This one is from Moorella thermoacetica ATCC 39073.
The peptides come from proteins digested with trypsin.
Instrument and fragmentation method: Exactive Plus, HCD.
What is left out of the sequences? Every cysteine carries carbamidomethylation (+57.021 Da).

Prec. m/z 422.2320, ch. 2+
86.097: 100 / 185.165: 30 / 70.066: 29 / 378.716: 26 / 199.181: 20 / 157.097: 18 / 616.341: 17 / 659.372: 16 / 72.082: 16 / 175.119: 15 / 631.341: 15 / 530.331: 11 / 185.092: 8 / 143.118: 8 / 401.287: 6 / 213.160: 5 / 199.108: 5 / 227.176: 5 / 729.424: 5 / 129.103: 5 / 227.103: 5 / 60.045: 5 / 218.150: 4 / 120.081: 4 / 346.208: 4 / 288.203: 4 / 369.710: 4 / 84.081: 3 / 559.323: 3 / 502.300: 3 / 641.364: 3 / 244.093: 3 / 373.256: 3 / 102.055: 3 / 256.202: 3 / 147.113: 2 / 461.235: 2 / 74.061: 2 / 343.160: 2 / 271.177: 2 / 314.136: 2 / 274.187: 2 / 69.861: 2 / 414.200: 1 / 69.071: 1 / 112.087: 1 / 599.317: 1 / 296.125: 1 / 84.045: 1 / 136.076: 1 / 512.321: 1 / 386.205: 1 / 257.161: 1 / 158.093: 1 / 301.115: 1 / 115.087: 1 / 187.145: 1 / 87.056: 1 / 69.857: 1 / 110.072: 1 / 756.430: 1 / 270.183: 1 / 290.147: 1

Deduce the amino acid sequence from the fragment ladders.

A precursor at m/z 422.2320 with charge 2+ means a neutral mass of 842.449 Da.

The y ladder begins at 19.018 (water plus a proton) and is read from the C-terminus:
y1 175.119: +156.101 = R
y2 288.203: +113.084 = L/I
y3 401.287: +113.084 = L/I
y4 530.331: +129.044 = E
y5 659.372: +129.041 = E
y6 756.430: +97.058 = P
Intact peptide (MH+) less the final y ion: 87.03 = S

b series, N-terminal residue first, counted from a proton (1.007):
b2 185.092: +184.085 = a gap that may be P + S (this step gives no order)
b3 314.136: +129.044 = E

The matching peptide is SPEELIR; 842.450 Da is its calculated mass. These steps cannot tell L from I.

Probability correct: 99%
Annotation:
- y1, 175.12
- y2, 288.20
- y3, 401.29
- y4, 530.33
- y5, 659.37
- y6, 756.43
- y6++, 378.72
- b2, 185.09
- b3, 314.14
- y1-NH3, 158.09
- y2-NH3, 271.18
- y4-H2O, 512.32
- y5-H2O, 641.36
- y6-H2O++, 369.71
- b3-H2O, 296.13
- a1, 60.05
- a2, 157.10
- PE-CO internal, 199.11
- LI-CO internal, 199.18
- PE internal, 227.10
- LI internal, 227.18
- imm. P, 70.07
- imm. E-H2O, 84.05
- imm. L/I, 86.10
- imm. E, 102.06
- imm. R-NH3, 112.09
Apparently also in the isolation window: LVGLDGAAK, 2+, precursor 422.25. Ions: y1 147.11, b2 213.16, y2 218.15, b3 270.18, y4 346.21, y5 461.24, y7 631.34